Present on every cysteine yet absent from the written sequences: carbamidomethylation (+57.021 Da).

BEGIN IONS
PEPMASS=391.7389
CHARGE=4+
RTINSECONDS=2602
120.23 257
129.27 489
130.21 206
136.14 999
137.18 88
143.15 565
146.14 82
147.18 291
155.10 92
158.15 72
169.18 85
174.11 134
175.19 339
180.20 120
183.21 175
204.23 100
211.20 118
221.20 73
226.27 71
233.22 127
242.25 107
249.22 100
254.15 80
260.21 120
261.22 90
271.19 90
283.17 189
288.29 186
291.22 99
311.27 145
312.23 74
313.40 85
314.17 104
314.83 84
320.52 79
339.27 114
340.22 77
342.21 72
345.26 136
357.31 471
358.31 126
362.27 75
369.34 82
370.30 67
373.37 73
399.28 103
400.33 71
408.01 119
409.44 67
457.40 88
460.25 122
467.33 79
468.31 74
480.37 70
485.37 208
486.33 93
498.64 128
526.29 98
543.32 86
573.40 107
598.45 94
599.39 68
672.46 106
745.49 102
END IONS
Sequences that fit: {"GAK[Methyl]QSGLYFIKPLK": "75%"}
Measured neutral mass: 1562.926 Da
Peak labels:
- imm Y, 136.14
- b_2+ or y_1-H2O+, 129.27
- y_3+, 357.31
- y_1+, 147.18
- imm F, 120.23
- y_4+, 485.37
- y_3+ M+1, 358.31
- y_2+, 260.21
- y_3-H2O+, 339.27
- y_2-H2O+, 242.25
- b_4+, 399.28
- y_6+, 745.49
- b_6-NH3+, 526.29
- y_5+, 598.45
- b_3+, 271.19
- b_6+, 543.32
- b_3-NH3+, 254.15
- y_6++, 373.37

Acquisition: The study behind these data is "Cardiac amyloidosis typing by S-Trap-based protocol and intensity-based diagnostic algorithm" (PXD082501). Taxon: Homo sapiens. Sample details: material: endomyocardial biopsy, amyloid-rich microdissected area; clinical group: cardiac amyloidosis; extract: S-Trap tryptic digest. Proteolytic enzyme: trypsin. Spectra were acquired by HCD fragmentation; the instrument was Orbitrap Fusion. Low-resolution MS/MS; allow 0.5 m/z on fragment masses.